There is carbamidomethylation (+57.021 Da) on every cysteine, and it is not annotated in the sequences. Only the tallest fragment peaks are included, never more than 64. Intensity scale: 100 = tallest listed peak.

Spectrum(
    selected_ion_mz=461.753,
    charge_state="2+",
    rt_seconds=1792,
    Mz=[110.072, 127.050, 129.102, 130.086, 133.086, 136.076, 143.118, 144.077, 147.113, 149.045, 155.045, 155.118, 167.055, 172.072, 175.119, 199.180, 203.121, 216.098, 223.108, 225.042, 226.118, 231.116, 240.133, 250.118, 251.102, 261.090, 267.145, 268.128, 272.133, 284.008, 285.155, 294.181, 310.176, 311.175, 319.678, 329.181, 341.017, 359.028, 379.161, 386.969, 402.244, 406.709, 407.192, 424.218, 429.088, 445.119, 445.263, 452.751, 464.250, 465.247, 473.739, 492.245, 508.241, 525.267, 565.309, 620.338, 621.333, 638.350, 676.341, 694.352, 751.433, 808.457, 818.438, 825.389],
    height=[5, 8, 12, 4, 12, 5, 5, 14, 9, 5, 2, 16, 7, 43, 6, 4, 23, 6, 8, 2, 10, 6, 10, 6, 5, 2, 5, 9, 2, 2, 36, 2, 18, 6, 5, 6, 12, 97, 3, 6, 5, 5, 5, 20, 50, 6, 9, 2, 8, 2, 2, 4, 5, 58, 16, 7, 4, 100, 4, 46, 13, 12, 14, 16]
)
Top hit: NGIITNYK (almost certain)
Modified residues: none
Calculated monoisotopic mass: 921.4920 Da
Share of listed intensity explained: 47%
Backbone bonds with an ion: 7 of 7
Residues the ladder does not order: none
Fragment matches: 638.35 (y5); 525.27 (y4); 172.07 (b2); 285.16 (b3); 424.22 (y3); 310.18 (y2); 144.08 (a2); 751.43 (y6); 129.10 (y1-H2O); 808.46 (y7); 268.13 (b3-NH3); 147.11 (y1); 620.34 (y5-H2O); 329.18 (ITN internal); 216.10 (TN internal); 267.15 (b3-H2O); 136.08 (Imm-Y); 508.24 (y4-NH3); 407.19 (y3-NH3); 319.68 (y5^2); 130.09 (y1-NH3); 492.25 (ITNY internal); 379.16 (TNY internal); 155.05 (b2-NH3); 452.75 (precursor-H2O^2)

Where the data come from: Source organism: Homo sapiens. Fragmentation technique: HCD.